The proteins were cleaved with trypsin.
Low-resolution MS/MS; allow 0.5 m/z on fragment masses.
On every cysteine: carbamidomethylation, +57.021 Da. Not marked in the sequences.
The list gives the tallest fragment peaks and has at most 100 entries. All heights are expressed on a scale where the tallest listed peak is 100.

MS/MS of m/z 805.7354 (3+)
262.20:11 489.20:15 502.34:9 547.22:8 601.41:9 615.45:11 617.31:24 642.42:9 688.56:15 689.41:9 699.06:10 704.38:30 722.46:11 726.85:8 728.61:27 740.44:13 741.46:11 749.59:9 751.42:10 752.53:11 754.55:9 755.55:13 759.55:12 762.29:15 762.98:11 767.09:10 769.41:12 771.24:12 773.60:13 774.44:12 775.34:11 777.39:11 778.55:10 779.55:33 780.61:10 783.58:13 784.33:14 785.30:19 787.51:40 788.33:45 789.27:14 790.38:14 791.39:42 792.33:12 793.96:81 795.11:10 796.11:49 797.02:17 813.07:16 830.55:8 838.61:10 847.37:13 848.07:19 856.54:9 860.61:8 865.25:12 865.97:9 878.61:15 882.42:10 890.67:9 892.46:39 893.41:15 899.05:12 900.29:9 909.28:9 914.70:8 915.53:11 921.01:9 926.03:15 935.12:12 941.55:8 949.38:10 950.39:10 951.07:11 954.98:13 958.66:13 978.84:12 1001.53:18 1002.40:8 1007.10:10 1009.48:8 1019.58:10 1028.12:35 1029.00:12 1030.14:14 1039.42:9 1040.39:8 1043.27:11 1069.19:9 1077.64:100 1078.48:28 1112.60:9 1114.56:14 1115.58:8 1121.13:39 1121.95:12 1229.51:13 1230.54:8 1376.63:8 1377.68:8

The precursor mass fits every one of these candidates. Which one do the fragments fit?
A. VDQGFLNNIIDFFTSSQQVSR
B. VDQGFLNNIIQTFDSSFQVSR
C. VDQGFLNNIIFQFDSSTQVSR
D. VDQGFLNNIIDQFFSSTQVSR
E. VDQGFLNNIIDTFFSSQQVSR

A

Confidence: high
Peak labels:
y2+ 262.20
y4+ 489.20
b5+ 547.22
b11++ 615.45
y5+ 617.31
y6+ 704.38
b13++ 762.29
y7+ 791.39
y7+ isotope 792.33
b15++ 856.54
y15++ 878.61
y8+ 892.46
y8+ isotope 893.41
y16++ 935.12
b9+ 1001.53
b9+ isotope 1002.40
b18++ 1028.12
y9+ 1039.42
b19++ 1077.64
b10+ 1114.56
b10+ isotope 1115.58
b20++ 1121.13
b12+ 1376.63
b12+ isotope 1377.68